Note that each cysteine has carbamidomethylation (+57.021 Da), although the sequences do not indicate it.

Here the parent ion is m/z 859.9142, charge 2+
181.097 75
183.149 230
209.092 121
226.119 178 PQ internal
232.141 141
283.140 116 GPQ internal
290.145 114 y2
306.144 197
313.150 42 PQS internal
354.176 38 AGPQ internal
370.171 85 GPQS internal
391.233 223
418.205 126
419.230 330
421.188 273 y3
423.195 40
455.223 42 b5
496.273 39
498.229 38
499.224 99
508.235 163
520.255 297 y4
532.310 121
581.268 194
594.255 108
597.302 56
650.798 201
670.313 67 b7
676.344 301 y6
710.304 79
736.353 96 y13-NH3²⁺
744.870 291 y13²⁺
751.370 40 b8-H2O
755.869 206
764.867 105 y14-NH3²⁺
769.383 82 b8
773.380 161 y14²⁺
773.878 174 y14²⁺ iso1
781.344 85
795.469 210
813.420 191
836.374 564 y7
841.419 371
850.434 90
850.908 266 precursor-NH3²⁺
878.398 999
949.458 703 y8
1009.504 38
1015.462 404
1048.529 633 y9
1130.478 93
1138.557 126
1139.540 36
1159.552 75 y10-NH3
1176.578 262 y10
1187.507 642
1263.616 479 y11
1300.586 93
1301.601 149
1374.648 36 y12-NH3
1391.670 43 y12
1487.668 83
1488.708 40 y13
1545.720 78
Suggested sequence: TAGPQSQVLCGVVMDR at M+1 (90%)
Modified residues: only the fixed ones; Molecular formula: C70H120N22O24S2; Calculated monoisotopic mass: 1716.8287 Da; Bond coverage: 12 of 15; Source protein: Alpha-adducin (ADD1, P35611); Taxon: Homo sapiens; Measured neutral mass: 1717.814 Da (M+1 peak); Order not fixed by the main ion series: T1-A2, G11-V12, D15-R16

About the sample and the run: The biological material was derived from Homo sapiens. The sample: material: cell lysate tryptic digest; method: 1D RP UHPLC-MS/MS, 600 min gradient. Digestion protease: trypsin. Fragmented using HCD.